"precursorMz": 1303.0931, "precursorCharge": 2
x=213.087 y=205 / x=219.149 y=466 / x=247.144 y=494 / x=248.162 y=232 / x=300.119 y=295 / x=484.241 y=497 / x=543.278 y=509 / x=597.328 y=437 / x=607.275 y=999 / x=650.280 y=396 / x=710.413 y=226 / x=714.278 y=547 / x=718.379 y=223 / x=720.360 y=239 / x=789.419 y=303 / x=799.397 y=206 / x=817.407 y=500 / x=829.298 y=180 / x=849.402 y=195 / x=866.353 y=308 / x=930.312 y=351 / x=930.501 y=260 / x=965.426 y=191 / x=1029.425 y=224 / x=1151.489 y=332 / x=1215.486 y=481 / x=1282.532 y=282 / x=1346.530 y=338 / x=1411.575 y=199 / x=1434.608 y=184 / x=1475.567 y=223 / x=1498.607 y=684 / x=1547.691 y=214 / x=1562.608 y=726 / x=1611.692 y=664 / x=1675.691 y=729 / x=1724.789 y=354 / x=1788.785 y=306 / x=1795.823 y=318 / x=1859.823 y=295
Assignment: YGLPDSLAILSEMGEVTDGM(ox)M(ox)DTK
Assignment confidence: good
Molecular formula: C109H177N25O42S3
Monoisotopic mass: 2604.1645 Da
Error: +2.7 ppm
Bond coverage: 11 of 23
Assigned peaks: y2 248.162, internal PDS 300.119, internal PDSLA 484.241, internal PDSLAI 597.328, y6-CH4SO 650.280, y6 714.278, a8 789.419, b8-H2O 799.397, b8 817.407, y7 829.298, y8-CH4SO 866.353, b9 930.501, y9-CH4SO 965.426, y9 1029.425, y11-CH4SO 1151.489, y11 1215.486, y12-CH4SO 1282.532, y12 1346.530, y13-CH4SO 1411.575, y13 1475.567, y14-CH4SO 1498.607, y14 1562.608, y15-CH4SO 1611.692, y15 1675.691, y16 1788.785, y17-CH4SO 1795.823, y17 1859.823

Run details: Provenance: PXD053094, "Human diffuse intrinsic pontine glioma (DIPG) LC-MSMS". In terms of species, the sample is from Homo sapiens. Recorded for this sample: material: anti-Flag immunoprecipitate from whole-cell lysate; extract: Flag affinity pull-down, SDS-PAGE gel bands. The proteins underwent trypsin digestion. Instrument: Q Exactive HF (fragmentation by HCD).